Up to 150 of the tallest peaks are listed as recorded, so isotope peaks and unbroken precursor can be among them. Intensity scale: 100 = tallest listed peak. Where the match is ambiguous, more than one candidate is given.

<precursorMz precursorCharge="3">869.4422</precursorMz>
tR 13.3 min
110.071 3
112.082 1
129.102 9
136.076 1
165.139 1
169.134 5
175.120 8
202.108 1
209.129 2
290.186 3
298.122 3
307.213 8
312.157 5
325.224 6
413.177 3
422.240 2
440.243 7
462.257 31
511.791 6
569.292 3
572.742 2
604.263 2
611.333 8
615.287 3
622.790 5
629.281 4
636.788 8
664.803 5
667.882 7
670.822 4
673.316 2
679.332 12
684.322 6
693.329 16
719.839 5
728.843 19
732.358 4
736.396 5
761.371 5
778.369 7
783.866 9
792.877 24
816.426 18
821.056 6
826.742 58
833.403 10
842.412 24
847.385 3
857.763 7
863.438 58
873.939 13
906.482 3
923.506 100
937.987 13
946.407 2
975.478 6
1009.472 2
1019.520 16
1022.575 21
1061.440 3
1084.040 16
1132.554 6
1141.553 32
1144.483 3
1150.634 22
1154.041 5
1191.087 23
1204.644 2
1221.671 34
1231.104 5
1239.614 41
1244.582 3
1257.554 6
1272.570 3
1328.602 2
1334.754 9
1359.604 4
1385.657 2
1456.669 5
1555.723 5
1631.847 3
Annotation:
m/z 923.506: y8
m/z 863.438: parent-H2O^3+
m/z 826.742: y21^3+
m/z 1239.614: y21^2+
m/z 1221.671: y11
m/z 1141.553: y19^2+
m/z 462.257: y8^2+
m/z 792.877: b13^2+
m/z 842.412: b14^2+
m/z 1191.087: y20^2+
m/z 1150.634: y10
m/z 1022.575: y9
m/z 728.843: b12^2+
m/z 816.426: y14^2+
m/z 1019.520: y17^2+
m/z 1084.040: y18^2+
m/z 693.329: b11^2+
m/z 873.939: y15^2+
m/z 937.987: y16^2+
m/z 833.403: b14-H2O^2+
m/z 783.866: b13-H2O^2+
m/z 1334.754: y12
m/z 307.213: b3-H2O
m/z 611.333: y11^2+
m/z 175.120: y1
m/z 636.788: b10^2+
m/z 667.882: y12^2+
m/z 1132.554: y19-H2O^2+
m/z 684.322: b11-H2O^2+
m/z 511.791: y9^2+
m/z 325.224: b3
m/z 975.478: b8
m/z 719.839: b12-H2O^2+
m/z 1231.104: y21-NH3^2+
m/z 312.157: internal-PVD
m/z 761.371: y19^3+
m/z 732.358: b6
m/z 906.482: y8-NH3
m/z 569.292: b5
m/z 1631.847: y14
m/z 1272.570: b10
m/z 1244.582: a10
m/z 110.071: immonium H
m/z 1385.657: b11
m/z 1204.644: y11-NH3
m/z 604.263: internal-PVDEY
m/z 209.129: b2-NH3
m/z 422.240: b4-H2O
m/z 136.076: immonium Y
Best hit: KPVDEYKDC[+57.0215]HLAQVPSH[+57.0215]TVVAR, probability 0.65; else another sequence or form, probability 0.35
Observed mass: 2605.305 Da

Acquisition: Organism of origin: Homo sapiens. Experimental condition: material: amniotic fluid. Digested with trypsin. The mass spectrometer used for acquisition was Orbitrap Exploris 480.